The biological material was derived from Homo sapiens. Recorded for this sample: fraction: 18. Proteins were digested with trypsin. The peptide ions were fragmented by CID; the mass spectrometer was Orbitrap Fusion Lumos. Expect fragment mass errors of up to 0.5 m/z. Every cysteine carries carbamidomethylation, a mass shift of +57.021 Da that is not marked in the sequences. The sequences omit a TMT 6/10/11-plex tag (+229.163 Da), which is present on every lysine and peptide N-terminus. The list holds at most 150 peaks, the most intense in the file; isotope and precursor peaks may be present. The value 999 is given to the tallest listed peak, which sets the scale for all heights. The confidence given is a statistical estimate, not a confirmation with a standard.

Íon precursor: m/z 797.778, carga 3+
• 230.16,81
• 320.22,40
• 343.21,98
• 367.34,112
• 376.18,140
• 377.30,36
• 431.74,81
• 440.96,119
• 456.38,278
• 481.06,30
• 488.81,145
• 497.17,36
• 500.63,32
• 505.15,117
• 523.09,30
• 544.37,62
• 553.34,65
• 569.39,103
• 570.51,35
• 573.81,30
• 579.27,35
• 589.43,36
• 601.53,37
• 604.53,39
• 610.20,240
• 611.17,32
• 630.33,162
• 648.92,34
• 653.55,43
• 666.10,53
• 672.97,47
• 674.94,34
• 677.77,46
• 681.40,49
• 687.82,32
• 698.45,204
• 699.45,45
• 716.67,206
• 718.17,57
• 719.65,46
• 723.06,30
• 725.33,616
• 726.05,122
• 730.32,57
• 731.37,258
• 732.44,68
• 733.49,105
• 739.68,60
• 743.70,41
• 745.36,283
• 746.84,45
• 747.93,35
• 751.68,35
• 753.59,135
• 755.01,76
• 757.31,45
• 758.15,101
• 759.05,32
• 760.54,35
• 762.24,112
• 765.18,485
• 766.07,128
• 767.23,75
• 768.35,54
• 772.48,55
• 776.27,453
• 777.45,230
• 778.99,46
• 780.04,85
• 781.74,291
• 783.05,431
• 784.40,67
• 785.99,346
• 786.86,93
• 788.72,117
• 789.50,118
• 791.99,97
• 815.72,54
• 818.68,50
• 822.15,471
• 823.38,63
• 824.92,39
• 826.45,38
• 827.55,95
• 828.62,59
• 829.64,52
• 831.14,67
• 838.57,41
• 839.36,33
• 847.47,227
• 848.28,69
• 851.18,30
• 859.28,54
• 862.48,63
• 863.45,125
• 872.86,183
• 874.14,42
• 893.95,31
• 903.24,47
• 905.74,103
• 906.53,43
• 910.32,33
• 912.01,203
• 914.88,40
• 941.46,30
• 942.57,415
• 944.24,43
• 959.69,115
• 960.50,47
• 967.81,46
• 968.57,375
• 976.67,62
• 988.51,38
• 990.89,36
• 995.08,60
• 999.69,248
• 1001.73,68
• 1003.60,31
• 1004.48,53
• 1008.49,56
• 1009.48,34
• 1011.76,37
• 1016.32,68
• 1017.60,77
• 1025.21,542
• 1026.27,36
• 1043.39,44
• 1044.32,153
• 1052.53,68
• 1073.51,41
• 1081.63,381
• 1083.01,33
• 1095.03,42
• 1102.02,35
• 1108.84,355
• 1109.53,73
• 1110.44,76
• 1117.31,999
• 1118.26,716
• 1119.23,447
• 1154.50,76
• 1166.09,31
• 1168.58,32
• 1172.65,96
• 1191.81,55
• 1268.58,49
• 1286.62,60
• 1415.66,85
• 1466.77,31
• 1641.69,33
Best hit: LIIEEDTENENEKK [99%]
Calculated mass: 2390.3149 Da
Matched intensity: 34%
Backbone bonds with an ion: 13 of 13
Precursor neutral mass: 2390.312 Da
Fragment matches:
343.21: b_1+
367.34: y_2++
376.18: y_1+
377.30: y_1+ isotope
431.74: y_3++
456.38: b_2+
488.81: y_4++
569.39: b_3+
570.51: b_3+ isotope
674.94: y_7++
698.45: b_4+
699.45: b_4+ isotope
716.67: y_8-H2O++ or y_2-NH3+
725.33: y_8++
733.49: y_2+
765.18: b_11++
783.05: y_9++
791.99: prec-H2O+++
827.55: b_5+
828.62: b_5+ isotope
847.47: y_10++
862.48: y_3+
912.01: y_11++
942.57: b_6+
959.69: y_4-NH3+ or y_12-H2O++
968.57: y_12++
976.67: y_4+
999.69: b_13-H2O++
1025.21: y_13++
1172.65: b_8+
1286.62: b_9+
1415.66: b_10+